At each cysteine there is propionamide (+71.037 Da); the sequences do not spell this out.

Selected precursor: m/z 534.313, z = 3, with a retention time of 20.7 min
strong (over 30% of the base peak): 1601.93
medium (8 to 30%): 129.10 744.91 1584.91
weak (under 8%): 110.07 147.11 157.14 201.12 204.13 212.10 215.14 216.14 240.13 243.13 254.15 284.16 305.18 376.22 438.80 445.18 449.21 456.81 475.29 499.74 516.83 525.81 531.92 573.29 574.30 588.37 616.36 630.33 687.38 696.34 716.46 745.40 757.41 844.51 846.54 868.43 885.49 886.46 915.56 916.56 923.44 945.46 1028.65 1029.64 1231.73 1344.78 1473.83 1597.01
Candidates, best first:
#1 KELSDIAQKIVATGK (confidence 99%)
Mods: none; Chemical formula: C70H125N19O23; Calculated mass: 1599.9196 Da; Intensity explained: 24%; Bond coverage: 9 of 14; Measured neutral mass: 1599.917 Da; Stretches of unproven order: K1-D5, T13-G14
Assigned peaks: y1-H2O at 129.10 | y1 at 147.11 | b2-H2O at 240.13 | y3 at 305.18 | y4 at 376.22 | y5 at 475.29 | b5 at 573.29 | y6 at 588.37 | y7 at 716.46 | b7 at 757.41 | y8 at 844.51 | b8-NH3 at 868.43 | y9 at 915.56 | y10 at 1028.65

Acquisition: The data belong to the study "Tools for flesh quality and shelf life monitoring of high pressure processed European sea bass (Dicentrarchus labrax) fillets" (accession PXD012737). The sample originates from Dicentrarchus labrax. The study tests how high pressure processing (600 MPa, 25 °C, 5 min) affects the quality and shelf life of European sea bass fillets stored at 2 °C, compared with unprocessed control fillets. Label-free SWATH-MS proteomics was run on pooled myofibrillar and sarcoplasmic protein extracts from control and processed fillets after short-term and long-term storage. Conditions of this sample: run type: pooled QC. Proteolysis: trypsin. Run on TripleTOF 5600.